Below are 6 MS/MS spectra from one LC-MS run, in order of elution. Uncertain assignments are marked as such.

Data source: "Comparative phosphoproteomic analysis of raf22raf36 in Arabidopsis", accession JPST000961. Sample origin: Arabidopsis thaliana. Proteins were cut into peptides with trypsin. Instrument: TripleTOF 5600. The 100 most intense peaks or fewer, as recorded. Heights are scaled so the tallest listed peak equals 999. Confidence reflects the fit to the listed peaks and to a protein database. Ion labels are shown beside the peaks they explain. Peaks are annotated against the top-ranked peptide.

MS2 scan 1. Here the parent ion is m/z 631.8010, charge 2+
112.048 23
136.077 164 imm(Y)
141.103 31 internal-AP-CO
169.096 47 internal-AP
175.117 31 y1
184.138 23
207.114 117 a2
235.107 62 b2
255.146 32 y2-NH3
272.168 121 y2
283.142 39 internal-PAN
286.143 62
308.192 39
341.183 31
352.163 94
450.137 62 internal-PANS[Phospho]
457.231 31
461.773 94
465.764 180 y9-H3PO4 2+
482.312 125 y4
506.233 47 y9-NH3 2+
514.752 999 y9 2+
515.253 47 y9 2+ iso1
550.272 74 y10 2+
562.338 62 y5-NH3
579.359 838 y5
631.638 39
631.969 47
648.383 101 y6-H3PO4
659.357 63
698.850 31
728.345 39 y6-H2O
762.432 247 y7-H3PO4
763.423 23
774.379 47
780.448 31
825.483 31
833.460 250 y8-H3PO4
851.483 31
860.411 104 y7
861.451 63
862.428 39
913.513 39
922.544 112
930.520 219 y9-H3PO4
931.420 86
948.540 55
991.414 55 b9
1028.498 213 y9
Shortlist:
#1 YAPANS[Phospho]PPLPR, 99%
Modifications: phosphorylation on S6
Elemental formula: C54H84N15O18P
Precursor mass error: +1.4 ppm

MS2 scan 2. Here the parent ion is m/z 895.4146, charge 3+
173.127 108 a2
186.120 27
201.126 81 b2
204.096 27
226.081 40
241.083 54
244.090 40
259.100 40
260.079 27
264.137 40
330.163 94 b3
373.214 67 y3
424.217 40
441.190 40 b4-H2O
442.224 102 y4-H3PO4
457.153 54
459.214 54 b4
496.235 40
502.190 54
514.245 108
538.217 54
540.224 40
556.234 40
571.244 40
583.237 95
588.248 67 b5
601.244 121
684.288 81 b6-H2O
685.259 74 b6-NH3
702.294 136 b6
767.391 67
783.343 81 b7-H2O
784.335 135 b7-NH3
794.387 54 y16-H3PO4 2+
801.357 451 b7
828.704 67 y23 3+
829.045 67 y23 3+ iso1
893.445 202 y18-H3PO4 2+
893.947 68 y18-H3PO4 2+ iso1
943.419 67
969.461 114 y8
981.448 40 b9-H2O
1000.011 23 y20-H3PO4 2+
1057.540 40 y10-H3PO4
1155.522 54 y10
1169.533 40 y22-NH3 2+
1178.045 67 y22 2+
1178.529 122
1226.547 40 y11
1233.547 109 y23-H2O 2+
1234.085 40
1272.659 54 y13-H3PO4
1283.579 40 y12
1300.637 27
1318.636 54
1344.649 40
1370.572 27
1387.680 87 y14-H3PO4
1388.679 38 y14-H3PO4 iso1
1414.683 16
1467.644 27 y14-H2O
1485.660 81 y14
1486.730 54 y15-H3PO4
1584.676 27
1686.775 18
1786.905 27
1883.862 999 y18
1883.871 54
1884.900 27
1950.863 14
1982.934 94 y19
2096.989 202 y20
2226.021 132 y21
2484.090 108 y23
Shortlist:
#1 SIEEENVPTTVDSGAADTTVKS[Phospho]PEK, 95%
Modifications: phosphorylation on S22
Elemental formula: C108H179N28O49P
Precursor mass error: +4.0 ppm

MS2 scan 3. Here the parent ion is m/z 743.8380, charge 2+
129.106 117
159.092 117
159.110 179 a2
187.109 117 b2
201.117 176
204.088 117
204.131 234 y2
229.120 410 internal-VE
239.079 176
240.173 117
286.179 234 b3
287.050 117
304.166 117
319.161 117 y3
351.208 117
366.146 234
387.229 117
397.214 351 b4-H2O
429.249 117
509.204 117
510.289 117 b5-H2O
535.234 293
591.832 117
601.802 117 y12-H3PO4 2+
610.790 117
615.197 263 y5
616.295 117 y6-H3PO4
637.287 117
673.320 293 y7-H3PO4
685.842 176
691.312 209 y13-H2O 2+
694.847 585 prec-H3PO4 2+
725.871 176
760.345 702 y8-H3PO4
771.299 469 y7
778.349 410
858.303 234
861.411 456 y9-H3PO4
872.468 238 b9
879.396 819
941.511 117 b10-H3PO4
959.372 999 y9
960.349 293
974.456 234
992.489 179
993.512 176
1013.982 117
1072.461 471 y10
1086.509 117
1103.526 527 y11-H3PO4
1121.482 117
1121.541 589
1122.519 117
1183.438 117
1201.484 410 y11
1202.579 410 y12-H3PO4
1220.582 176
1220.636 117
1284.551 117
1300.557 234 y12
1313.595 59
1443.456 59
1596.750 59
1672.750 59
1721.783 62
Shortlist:
#1 SVVELTSGVS[Phospho]EDGK, 70%
#2 S[Phospho]VVELTSGVSEDGK, 25%
The peaks do not settle the modification site.

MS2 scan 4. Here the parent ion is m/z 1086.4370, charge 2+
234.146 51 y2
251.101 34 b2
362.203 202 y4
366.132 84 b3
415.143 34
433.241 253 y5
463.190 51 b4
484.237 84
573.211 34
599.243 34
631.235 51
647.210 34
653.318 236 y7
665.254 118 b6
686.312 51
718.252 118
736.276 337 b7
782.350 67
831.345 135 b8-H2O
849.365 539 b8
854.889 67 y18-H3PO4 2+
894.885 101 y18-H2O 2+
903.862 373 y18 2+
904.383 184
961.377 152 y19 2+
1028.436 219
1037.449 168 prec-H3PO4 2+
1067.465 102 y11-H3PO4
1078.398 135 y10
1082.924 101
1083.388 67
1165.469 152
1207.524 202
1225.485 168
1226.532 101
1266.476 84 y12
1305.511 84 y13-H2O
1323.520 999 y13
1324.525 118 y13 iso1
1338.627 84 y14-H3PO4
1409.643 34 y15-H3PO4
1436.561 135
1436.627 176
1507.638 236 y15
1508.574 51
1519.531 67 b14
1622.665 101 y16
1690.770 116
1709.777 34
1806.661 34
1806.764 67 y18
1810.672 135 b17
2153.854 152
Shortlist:
#1 SYDPSDAIGTSS[Phospho]EEGYAGASK, 70%
#2 SYDPSDAIGTS[Phospho]SEEGYAGASK, 25%
The peaks do not settle the modification site.

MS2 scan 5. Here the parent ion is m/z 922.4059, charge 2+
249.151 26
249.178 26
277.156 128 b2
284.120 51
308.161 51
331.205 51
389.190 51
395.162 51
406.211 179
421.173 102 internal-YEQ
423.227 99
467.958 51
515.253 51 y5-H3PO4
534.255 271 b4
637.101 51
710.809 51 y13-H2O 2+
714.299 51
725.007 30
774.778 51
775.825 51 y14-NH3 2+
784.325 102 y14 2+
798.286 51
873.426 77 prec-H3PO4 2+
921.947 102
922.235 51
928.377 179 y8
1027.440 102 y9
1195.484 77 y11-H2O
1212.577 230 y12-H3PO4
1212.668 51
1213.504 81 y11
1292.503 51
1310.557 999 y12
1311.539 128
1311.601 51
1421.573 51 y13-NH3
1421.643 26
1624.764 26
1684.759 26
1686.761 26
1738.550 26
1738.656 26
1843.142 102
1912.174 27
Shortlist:
#1 LYEQPGEVDSLDS[Phospho]PSK, 80%

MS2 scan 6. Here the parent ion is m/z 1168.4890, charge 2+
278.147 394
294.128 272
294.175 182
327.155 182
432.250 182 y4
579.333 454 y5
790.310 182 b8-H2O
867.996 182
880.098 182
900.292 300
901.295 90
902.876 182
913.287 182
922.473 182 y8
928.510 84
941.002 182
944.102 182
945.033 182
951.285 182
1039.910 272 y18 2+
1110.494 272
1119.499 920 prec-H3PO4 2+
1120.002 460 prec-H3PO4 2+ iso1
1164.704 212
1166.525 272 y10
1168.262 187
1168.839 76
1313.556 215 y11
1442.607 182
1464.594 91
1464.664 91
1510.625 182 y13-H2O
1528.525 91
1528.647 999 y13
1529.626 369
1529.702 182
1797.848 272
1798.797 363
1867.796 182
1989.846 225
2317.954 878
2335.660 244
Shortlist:
#1 ASVNS[Phospho]PTASQM[Oxidation]DELDDFSIGR, 85%
Modifications: phosphorylation on S5 and oxidation on M11
Elemental formula: C92H147N26O41PS
Precursor mass error: -1.7 ppm